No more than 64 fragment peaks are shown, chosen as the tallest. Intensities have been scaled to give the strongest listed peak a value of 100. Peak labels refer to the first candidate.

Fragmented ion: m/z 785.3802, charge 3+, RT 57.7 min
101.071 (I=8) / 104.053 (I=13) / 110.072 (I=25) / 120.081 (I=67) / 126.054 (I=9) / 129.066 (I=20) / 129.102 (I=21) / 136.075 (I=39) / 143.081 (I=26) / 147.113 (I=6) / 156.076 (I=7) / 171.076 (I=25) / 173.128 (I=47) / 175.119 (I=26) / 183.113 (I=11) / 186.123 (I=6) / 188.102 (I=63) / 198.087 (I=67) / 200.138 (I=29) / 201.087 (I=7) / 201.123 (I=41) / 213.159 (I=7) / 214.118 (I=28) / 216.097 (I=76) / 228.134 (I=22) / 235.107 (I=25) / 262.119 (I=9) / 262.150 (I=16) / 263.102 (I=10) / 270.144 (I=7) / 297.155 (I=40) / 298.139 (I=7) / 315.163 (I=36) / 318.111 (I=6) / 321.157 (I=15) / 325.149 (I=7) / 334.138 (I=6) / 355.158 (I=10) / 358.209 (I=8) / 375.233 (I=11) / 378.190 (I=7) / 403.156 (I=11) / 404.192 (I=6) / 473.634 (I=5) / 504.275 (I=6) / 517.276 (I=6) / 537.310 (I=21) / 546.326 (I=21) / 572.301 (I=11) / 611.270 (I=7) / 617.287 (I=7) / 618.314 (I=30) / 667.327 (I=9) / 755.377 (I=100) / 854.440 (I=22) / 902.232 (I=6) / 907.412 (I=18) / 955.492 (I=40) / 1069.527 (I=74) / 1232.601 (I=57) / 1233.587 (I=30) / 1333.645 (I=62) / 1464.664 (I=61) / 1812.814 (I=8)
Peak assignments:
* 104.053 = immonium M
* 110.072 = immonium H
* 120.081 = immonium F
* 136.075 = immonium Y
* 173.128 = internal-TV-CO
* 175.119 = y1
* 183.113 = internal-TV-H2O
* 186.123 = internal-VN-CO
* 188.102 = a2
* 198.087 = b2-H2O
* 200.138 = internal-NL-CO
* 201.123 = internal-TV
* 214.118 = internal-VN
* 216.097 = b2
* 228.134 = internal-NL
* 262.119 = internal-GGF
* 262.150 = y2
* 297.155 = b3-H2O
* 298.139 = b3-NH3
* 315.163 = b3
* 358.209 = y3-NH3
* 375.233 = y3
* 378.190 = y6^2+
* 504.275 = y4
* 618.314 = y5
* 667.327 = y11^2+
* 755.377 = y6
* 854.440 = y7
* 955.492 = y8
* 1069.527 = y9
* 1232.601 = y10
* 1333.645 = y11
* 1464.664 = y12
* 1812.814 = y16
Proposed sequence: NTVNLSGGFMTYNTVHNELSR
Assignment confidence: 0.99
Modified residues: none; Theoretical neutral mass: 2353.1121 Da; Precursor mass error: +2.8 ppm; Source protein: Rhodanese domain-containing protein (HMPREF9195_01707, A0AA87NT87); Neutral mass: 2353.119 Da; Order not fixed by the main ion series: N1-T2, N4-L5, S6-F9

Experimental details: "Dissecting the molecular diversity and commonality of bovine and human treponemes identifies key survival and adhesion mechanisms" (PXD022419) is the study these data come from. For digestion, trypsin was used. Source instrument: Q Exactive.